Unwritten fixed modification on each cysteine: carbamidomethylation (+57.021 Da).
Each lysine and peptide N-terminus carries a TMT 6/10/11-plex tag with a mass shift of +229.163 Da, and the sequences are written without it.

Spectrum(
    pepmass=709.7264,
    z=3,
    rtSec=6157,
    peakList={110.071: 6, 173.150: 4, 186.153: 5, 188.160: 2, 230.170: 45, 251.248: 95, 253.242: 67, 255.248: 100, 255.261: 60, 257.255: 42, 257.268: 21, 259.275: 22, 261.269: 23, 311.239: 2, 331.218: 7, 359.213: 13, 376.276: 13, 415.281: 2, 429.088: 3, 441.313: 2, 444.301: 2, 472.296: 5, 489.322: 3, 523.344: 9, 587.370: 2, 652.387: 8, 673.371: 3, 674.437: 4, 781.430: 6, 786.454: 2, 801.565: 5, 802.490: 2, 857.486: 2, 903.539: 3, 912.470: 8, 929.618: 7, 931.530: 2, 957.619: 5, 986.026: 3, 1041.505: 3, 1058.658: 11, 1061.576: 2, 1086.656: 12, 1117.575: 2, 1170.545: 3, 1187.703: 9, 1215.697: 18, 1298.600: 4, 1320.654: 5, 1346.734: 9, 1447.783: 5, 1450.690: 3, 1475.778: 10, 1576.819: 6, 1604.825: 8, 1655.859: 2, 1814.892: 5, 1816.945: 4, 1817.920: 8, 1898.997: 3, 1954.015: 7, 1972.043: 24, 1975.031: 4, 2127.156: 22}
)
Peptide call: ELKQEEMEEFK (99%)
PTMs: only the fixed ones | Error: +1.7 ppm | Share of listed intensity explained: 31% | Cleavages seen: 10 of 10 | Protein's organism: Cyprinodon variegatus | Measured neutral mass: 2126.157 Da
Fragment annotation:
ion	m/z
tag ion	230.170
a1	331.218
b1	359.213
y1	376.276
b3(2+)	415.281
a2	444.301
b2	472.296
y2	523.344
y3	652.387
y4	781.430
a3	801.565
y5	912.470
a4	929.618
b4	957.619
y6	1041.505
a5	1058.658
b5	1086.656
y7	1170.545
a6	1187.703
b6	1215.697
b7	1346.734
a8	1447.783
b8	1475.778
a9	1576.819
b9	1604.825
y9	1655.859
prec	2127.156

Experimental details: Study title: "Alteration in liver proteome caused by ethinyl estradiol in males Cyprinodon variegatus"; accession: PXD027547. Sample from Cyprinodon variegatus. Recorded for this sample: run type: fraction series; material: liver; sex: male; TMT mix: 5 ethinyl estradiol 100 ng/L pools and 5 solvent control (DMSO) pools; time: 7 days exposure. Peptides were produced with trypsin as the protease. Tandem mass spectra were obtained on LTQ Orbitrap Elite.